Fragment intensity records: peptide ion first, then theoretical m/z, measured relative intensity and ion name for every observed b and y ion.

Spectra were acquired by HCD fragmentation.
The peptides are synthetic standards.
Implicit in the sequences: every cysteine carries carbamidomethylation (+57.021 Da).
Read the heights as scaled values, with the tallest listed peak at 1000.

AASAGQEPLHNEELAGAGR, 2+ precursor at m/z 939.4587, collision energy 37
(143.081 100) <b2>
(175.119 80) <y1>
(230.114 170) <b3>
(232.140 60) <y2>
(301.151 40) <b4>
(303.178 40) <y3>
(358.172 60) <b5>
(360.199 170) <y4>
(431.236 190) <y5>
(486.231 50) <b6>
(527.257 270) <y10 2+>
(544.320 210) <y6>
(583.799 30) <y11 2+>
(615.273 50) <b7>
(632.326 200) <y12 2+>
(673.363 210) <y7>
(696.847 20) <y13 2+>
(712.326 10) <b8>
(789.387 70) <y15 2+>
(802.405 200) <y8>
(824.906 40) <y16 2+>
(825.410 30) <b9>
(868.422 40) <y17 2+>
(903.940 10) <y18 2+>
(916.448 550) <y9>
(962.469 40) <b10>
(1053.507 420) <y10>
(1076.512 20) <b11>
(1166.591 120) <y11>
(1263.644 1000) <y12>
(1334.597 30) <b13>
(1392.687 140) <y13>
(1520.745 30) <y14>
(1577.767 90) <y15>
(1648.804 10) <y16>

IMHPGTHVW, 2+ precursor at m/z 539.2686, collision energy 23
(205.097 410) <y1>
(245.132 80) <b2>
(304.166 210) <y2>
(382.191 850) <b3>
(387.689 320) <b7 2+>
(417.206 1000) <y7 2+>
(437.224 890) <b8 2+>
(441.224 30) <y3>
(482.727 180) <y8 2+>
(542.272 20) <y4>
(599.294 50) <y5>
(637.313 30) <b6>
(696.346 990) <y6>
(774.372 360) <b7>
(833.405 210) <y7>
(873.440 320) <b8>
(964.446 10) <y8>

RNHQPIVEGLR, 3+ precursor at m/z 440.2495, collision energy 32
(175.119 180) <y1>
(204.609 150) <b3 2+>
(268.638 890) <b4 2+>
(271.151 120) <b2>
(288.203 10) <y2>
(317.164 210) <b5 2+>
(345.224 340) <y3>
(373.706 90) <b6 2+>
(392.240 100) <y7 2+>
(408.210 790) <b3>
(474.267 400) <y4>
(536.269 650) <b4>
(573.336 1000) <y5>
(686.420 250) <y6>
(746.406 20) <b6>
(783.472 610) <y7>
(911.531 10) <y8>

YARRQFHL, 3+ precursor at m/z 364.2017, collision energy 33
(132.102 722) <y1>
(235.108 83) <b2>
(269.161 222) <y2>
(274.159 500) <b4 2+>
(338.188 1000) <b5 2+>
(391.209 111) <b3>
(411.722 528) <b6 2+>
(464.267 111) <y7 2+>
(480.252 556) <b7 2+>
(547.310 167) <b4>
(675.369 83) <b5>
(822.437 444) <b6>

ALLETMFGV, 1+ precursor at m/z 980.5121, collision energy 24
(185.128 20) <b2>
(298.213 60) <b3>
(322.176 140) <y3>
(427.255 120) <b4>
(453.217 80) <y4>
(528.303 310) <b5>
(554.264 250) <y5>
(659.343 930) <b6>
(683.307 130) <y6>
(796.391 120) <y7>
(806.412 1000) <b7>
(863.433 370) <b8>

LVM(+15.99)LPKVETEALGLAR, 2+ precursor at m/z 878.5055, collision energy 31
(175.119 123) <y1>
(213.160 123) <b2>
(360.195 461) <b3>
(416.262 46) <y4>
(473.279 31) <b4>
(529.346 15) <y5>
(593.843 46) <y11 2+>
(600.383 62) <y6>
(642.370 369) <y12 2+>
(698.912 92) <y13 2+>
(729.425 31) <y7>
(772.429 169) <y14 2+>
(821.963 46) <y15 2+>
(830.473 108) <y8>
(959.516 200) <y9>
(1058.584 231) <y10>
(1186.679 92) <y11>
(1283.732 1000) <y12>
(1396.816 108) <y13>
(1397.771 31) <b13>

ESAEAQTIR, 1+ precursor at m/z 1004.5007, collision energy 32
(175.119 750) <y1>
(288.119 130) <b3>
(288.203 160) <y2>
(389.251 90) <y3>
(417.162 190) <b4>
(488.199 170) <b5>
(517.309 130) <y4>
(588.346 1000) <y5>
(616.257 170) <b6>
(717.305 120) <b7>
(875.458 490) <y8>

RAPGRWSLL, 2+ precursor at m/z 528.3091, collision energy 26
(228.146 300) <b2>
(245.186 290) <y2>
(269.664 260) <b5 2+>
(362.704 220) <b6 2+>
(406.220 320) <b7 2+>
(414.740 240) <y7 2+>
(462.762 870) <b8 2+>
(518.297 160) <y4>
(538.321 240) <b5>
(811.432 90) <b7>
(828.473 860) <y7>
(899.510 1000) <y8>

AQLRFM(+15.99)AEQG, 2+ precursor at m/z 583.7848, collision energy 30
(200.103 420) <b2>
(204.098 470) <y2>
(308.682 20) <b5 2+>
(313.187 40) <b3>
(333.140 40) <y3>
(382.200 170) <b6 2+>
(417.718 210) <b7 2+>
(469.288 130) <b4>
(482.239 320) <b8 2+>
(546.269 80) <b9 2+>
(616.357 60) <b5>
(763.392 390) <b6>
(834.429 460) <b7>
(854.383 40) <y7>
(963.472 1000) <b8>
(967.467 150) <y8>